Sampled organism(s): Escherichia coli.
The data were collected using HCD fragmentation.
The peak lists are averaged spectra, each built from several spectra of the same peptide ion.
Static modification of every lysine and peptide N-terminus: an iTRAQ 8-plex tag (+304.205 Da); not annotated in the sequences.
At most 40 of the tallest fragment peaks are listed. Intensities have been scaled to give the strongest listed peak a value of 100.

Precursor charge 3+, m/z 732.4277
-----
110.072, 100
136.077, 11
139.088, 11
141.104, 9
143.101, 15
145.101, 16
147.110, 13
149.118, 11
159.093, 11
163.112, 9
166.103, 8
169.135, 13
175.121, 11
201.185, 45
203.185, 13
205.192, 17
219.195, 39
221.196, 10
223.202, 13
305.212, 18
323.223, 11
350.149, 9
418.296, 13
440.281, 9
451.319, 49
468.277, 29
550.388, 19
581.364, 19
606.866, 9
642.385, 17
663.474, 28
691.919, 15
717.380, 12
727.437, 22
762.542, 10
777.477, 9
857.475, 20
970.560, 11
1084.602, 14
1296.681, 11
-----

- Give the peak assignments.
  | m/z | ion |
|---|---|
| 110.072 | immonium H |
| 451.319 | y1 |
| 468.277 | b1 |
| 663.474 | y3 |
| 857.475 | b4 |
| 581.364 | b2 |
| 550.388 | y2 |
| 305.212 | cleaved tag |
| 1084.602 | b6 |
| 717.380 | b9^2 |
| 136.077 | immonium Y |
| 970.560 | b5 |
| 1296.681 | b8 |
| 762.542 | y4 |
| 350.149 | PDH internal |
| 440.281 | a1 |

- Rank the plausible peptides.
  #1 YIFELNPDHVLVK (0.99)

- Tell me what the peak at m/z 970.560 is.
  The peak at m/z 970.560 is b5: the first 5 residues (YIFEL), charge 1+.